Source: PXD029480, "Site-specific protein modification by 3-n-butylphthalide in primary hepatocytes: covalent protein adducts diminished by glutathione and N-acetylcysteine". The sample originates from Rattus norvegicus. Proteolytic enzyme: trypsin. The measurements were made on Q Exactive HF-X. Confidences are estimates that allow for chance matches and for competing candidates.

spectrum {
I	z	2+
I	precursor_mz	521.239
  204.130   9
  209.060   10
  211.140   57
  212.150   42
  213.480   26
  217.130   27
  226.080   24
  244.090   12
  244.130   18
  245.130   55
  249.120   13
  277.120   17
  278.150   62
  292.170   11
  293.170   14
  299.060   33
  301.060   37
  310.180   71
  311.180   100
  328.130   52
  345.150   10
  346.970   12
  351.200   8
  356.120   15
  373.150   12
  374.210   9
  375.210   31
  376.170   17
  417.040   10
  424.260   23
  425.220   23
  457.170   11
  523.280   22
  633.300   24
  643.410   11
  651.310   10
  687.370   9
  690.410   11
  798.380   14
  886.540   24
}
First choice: ENFEPFMK
Est. probability: 98%
Modifications: none; Elemental formula: C48H68N10O14S; Calculated monoisotopic mass: 1040.4637 Da; Share of listed intensity explained: 18%; Organism: Rattus norvegicus; Precursor neutral mass: 1040.463 Da
What each peak is: y2+ 278.150 | y3+ 425.220 | y5+ 651.310 | y6+ 798.380 | b2+ 244.090 | y5-H2O+ 633.300 | b2-H2O+ 226.080 | b3-H2O+ 373.150